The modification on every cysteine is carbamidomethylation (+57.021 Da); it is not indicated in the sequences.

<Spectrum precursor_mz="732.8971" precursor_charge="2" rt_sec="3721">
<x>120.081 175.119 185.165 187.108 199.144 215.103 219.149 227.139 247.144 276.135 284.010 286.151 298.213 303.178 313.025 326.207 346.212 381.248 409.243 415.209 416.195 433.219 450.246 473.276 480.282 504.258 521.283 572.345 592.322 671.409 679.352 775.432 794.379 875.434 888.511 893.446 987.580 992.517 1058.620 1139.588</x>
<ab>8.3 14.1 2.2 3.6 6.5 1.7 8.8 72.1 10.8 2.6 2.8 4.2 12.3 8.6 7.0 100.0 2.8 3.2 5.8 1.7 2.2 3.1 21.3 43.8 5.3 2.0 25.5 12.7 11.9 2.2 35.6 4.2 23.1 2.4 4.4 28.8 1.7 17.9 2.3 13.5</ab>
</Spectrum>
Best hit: [Acetyl]-AIVFVVDSAAFQR
Chance of being right: 0.99
Formula: C68H105N17O19
Precursor error: +1.6 ppm
Share of listed intensity explained: 92%
Fragment assignments: Imm-F = 120.081 | y1+ = 175.119 | int VD-CO = 187.108 | a2+ = 199.144 | int VD = 215.103 | int VF-CO = 219.149 | b2+ = 227.139 | int VF = 247.144 | int FQ = 276.135 | y2-NH3+ = 286.151 | a3+ = 298.213 | y2+ = 303.178 | b3+ = 326.207 | int VFV = 346.212 | y3-NH3+ = 433.219 | y3+ = 450.246 | b4+ = 473.276 | y4-NH3+ = 504.258 | y4+ = 521.283 | b5+ = 572.345 | y5+ = 592.322 | b6+ = 671.409 | y6+ = 679.352 | y7+ = 794.379 | y8-H2O+ = 875.434 | y8+ = 893.446 | y9+ = 992.517 | y10+ = 1139.588

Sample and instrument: Derived from Homo sapiens. Digested with trypsin. Method used for fragmentation: HCD.